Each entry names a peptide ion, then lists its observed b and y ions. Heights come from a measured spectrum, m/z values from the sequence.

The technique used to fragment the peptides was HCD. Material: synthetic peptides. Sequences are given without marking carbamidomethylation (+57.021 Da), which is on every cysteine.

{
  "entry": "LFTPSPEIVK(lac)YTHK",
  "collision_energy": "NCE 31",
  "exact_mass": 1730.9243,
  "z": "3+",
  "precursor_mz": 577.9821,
  "masses": [593.8270,261.1598,748.3988,147.1128,685.8694,548.2827,637.3430,847.4672,1186.6466,736.3932,284.1717,960.5513,424.2372,362.2074,374.7030,772.3876,1273.6787,1089.5939,385.2194,480.7793,546.2922,545.3006,674.3634,1370.7314,1347.7195],
  "heights": [100,85,66,58,52,50,42,40,37,36,29,23,18,16,15,14,13,12,12,11,7,7,6,3,2],
  "ion": ["y_9 2+","b_2","y_5","y_1","y_11 2+","y_4","y_10 2+","y_6","y_9","y_12 2+","y_2","y_7","y_6 2+","b_3","y_5 2+","b_7","y_10","y_8","y_3","y_7 2+","b_5","y_8 2+","b_11 2+","y_11","b_11"]
}

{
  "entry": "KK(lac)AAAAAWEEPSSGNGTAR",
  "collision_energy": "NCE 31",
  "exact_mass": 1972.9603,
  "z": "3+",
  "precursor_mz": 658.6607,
  "masses": [175.1190,846.4064,423.7068,684.4039,749.3536,518.2681,400.2554,575.2896,613.3668,662.3217,870.4832,500.2665,435.7452,404.2252,975.4490,1104.4916,1128.5684,329.2183,542.3297],
  "heights": [100,71,47,45,29,22,22,20,20,18,18,18,14,11,10,6,6,4,3],
  "ion": ["y_1","y_9","y_9 2+","b_7","y_8","y_5","b_3","y_6","b_6","y_7","b_8","b_9 2+","b_8 2+","y_4","y_10","y_11","b_10","b_2","b_5"]
}

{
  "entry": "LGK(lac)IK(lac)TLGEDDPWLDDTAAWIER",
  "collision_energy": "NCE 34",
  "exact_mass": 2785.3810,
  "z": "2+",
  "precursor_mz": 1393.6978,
  "masses": [371.2289,1472.7168,175.1190,961.4738,846.4468,1888.8348,484.3130,684.4291],
  "heights": [100,79,44,32,24,22,19,17],
  "ion": ["b_3","y_12","y_1","y_8","y_7","y_16","b_4","b_5"]
}

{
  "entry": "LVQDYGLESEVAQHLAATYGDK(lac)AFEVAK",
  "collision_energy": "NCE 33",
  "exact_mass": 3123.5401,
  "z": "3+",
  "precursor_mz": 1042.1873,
  "masses": [147.1128,1404.6718,1036.5310,1442.7162,218.1499,1371.6791,1392.6718,213.1598,456.2453,1692.8591,1253.6266,1335.1583,846.9332,341.2183],
  "heights": [100,82,71,70,57,55,51,48,45,44,43,41,38,36],
  "ion": ["y_1","b_25 2+","y_9","y_13","y_2","y_12","y_25 2+","b_2","b_4","y_15","y_23 2+","y_24 2+","y_15 2+","b_3"]
}

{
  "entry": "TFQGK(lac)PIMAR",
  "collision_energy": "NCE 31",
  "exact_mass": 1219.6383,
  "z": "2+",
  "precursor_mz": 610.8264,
  "masses": [587.3334,844.4564,844.4709,972.5295,175.1190,377.1966,249.1234,246.1561,294.1703,787.4495,434.2034,731.3723,634.3195,490.2806,486.7684,488.2520,422.7391,1119.5979],
  "heights": [100,65,65,36,33,20,20,8,7,6,3,3,3,2,2,2,1,1],
  "ion": ["y_5","b_7","y_7","y_8","y_1","y_3","b_2","y_2","y_5 2+","y_6","b_4","b_6","b_5","y_4","y_8 2+","b_8 2+","y_7 2+","y_9"]
}

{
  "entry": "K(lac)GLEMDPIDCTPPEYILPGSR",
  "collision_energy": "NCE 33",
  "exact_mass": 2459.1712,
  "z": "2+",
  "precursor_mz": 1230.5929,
  "masses": [1128.6047,416.2252,371.2289,529.3093,500.2715,746.3389,175.1190,258.1448,805.4567,1229.6525,1031.5520,631.3120,956.4758,642.3933,1071.5027,1100.0210,564.8060],
  "heights": [100,100,39,28,27,24,21,21,18,17,14,10,9,8,4,4,4],
  "ion": ["y_10","y_4","b_3","y_5","b_4","b_6","y_1","b_2","y_7","y_11","y_9","b_5","b_8","y_6","b_9","b_19 2+","y_10 2+"]
}

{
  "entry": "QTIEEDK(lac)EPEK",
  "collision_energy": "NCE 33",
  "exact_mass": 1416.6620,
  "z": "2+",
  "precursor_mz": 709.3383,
  "masses": [702.3668,502.2508,1188.5630,147.1128,230.1135,373.2082,343.1976,472.2402,601.2828,716.3098],
  "heights": [100,72,69,59,49,37,10,6,5,5],
  "ion": ["y_5","y_4","y_9","y_1","b_2","y_3","b_3","b_4","b_5","b_6"]
}

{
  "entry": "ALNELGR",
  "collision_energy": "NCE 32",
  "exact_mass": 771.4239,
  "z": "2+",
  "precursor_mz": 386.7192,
  "masses": [588.3100,185.1284,474.2671,345.2245,232.1404,175.1190,351.2007,299.1714,701.3940,428.2140,294.6586,541.2980],
  "heights": [100,23,16,15,10,8,5,5,3,2,2,1],
  "ion": ["y_5","b_2","y_4","y_3","y_2","y_1","y_6 2+","b_3","y_6","b_4","y_5 2+","b_5"]
}

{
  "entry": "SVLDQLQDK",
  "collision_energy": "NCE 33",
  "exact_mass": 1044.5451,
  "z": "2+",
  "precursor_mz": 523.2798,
  "masses": [859.4520,746.3679,187.1077,631.3409,147.1128,503.2824,390.1983,262.1397,430.2296,300.1918,415.2187,958.5204,656.3614],
  "heights": [100,59,43,22,17,16,14,12,3,2,2,1,1],
  "ion": ["y_7","y_6","b_2","y_5","y_1","y_4","y_3","y_2","y_7 2+","b_3","b_4","y_8","b_6"]
}

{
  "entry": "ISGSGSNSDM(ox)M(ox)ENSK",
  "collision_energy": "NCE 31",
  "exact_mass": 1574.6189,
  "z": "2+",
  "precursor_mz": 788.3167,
  "masses": [201.1234,688.2587,731.7747,234.1448,348.1878,973.3601,1375.5100,771.3011,258.1448,1231.4565,1087.4031,886.3281,1462.5421,624.2657,147.1128,477.2303,616.2319,402.1983],
  "heights": [100,79,58,55,45,35,32,28,24,24,21,20,19,16,15,9,9,5],
  "ion": ["b_2","y_13 2+","y_14 2+","y_2","y_3","y_8","y_13","y_6","b_3","y_11","y_9","y_7","y_14","y_5","y_1","y_4","y_11 2+","b_5"]
}